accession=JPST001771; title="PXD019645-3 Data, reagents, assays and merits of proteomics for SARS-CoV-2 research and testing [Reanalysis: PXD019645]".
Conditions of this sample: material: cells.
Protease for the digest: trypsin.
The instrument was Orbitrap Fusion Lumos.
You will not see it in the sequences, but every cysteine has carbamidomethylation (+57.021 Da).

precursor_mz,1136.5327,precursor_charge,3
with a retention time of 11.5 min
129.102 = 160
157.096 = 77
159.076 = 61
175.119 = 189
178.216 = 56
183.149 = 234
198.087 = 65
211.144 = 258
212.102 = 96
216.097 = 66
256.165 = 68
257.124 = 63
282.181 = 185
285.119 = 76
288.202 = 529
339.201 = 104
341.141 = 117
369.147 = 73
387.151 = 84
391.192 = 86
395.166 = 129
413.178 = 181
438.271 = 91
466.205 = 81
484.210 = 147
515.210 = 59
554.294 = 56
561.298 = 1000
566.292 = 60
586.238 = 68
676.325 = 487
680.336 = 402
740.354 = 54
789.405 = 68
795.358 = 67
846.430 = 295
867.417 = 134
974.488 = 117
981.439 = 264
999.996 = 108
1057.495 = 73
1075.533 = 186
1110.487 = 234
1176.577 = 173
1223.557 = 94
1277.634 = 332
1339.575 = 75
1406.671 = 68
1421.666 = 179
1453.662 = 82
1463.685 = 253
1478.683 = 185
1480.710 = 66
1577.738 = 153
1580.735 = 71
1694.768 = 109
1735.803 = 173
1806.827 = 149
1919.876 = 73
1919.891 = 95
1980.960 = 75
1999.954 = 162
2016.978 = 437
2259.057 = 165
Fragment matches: 175.119 is y1; 198.087 is internal-GTG-H2O; 216.097 is internal-GTG; 285.119 is b4-H2O; 288.202 is y2; 566.292 is y4; 680.336 is y5; 795.358 is y6; 981.439 is y7; 1110.487 is y8; 1223.557 is y9; 1421.666 is y11; 1478.683 is y12
Suggested sequence: GSGTGVAGASDTTIKPNAENTGPTLEWDNYDLR [fairly high]
Molecular formula: C144H223N41O55
Calculated monoisotopic mass: 3406.5913 Da
Precursor mass error: -4.4 ppm
Explained intensity: 24%
Bonds covered: 10 of 32
Precursor neutral mass: 3406.576 Da
Stretches of unproven order: G1-T21, P23-T24, Y30-D31